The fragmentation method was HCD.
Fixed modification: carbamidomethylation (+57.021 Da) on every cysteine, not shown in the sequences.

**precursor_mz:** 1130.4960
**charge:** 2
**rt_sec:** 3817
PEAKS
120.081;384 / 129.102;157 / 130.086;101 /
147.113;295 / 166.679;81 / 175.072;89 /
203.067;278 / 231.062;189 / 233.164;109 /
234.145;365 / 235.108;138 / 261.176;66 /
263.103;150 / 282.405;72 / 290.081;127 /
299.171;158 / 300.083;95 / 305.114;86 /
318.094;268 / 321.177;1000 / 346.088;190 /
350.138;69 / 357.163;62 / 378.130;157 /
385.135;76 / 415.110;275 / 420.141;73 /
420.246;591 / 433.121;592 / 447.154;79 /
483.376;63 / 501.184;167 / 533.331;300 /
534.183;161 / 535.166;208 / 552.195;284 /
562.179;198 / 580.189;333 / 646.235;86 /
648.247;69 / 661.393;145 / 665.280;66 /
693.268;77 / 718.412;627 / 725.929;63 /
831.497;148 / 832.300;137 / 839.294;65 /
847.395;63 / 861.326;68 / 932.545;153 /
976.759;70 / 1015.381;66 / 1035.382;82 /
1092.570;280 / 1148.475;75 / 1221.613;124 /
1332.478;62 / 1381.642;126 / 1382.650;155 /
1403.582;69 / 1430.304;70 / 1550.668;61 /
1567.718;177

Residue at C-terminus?
K, that is, lysine.

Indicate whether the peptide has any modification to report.
Modifications to report: none.

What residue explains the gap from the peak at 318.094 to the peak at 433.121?
Peak-to-peak difference 115.027; matches aspartate (D), residue mass 115.027.

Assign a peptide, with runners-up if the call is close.
SDDDFLGECECTLGQIVSSK [99%]

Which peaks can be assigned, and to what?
{"120.081": "Imm-F", "129.102": "y1-H2O", "130.086": "y1-NH3", "147.113": "y1", "175.072": "a2", "203.067": "b2", "231.062": "internal DD", "234.145": "y2", "235.108": "internal DF-CO", "263.103": "internal DF", "290.081": "internal EC", "299.171": "internal LGQ", "300.083": "b3-H2O", "318.094": "b3", "321.177": "y3", "346.088": "internal DDD", "378.130": "internal DDF", "415.110": "b4-H2O", "420.246": "y4", "433.121": "b4", "533.331": "y5", "552.195": "a5", "562.179": "b5-H2O", "580.189": "b5", "661.393": "y6", "665.280": "a6", "693.268": "b6", "718.412": "y7", "831.497": "y8", "861.326": "b8-H2O", "932.545": "y9", "1092.570": "y10", "1221.613": "y11", "1381.642": "y12", "1382.650": "y12 isotope", "1550.668": "y14-NH3", "1567.718": "y14"}

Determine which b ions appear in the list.
b2, b3, b4, b5 and b6.

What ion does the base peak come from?
The peak at m/z 321.177 is y3: the last 3 residues (SSK), charge 1+.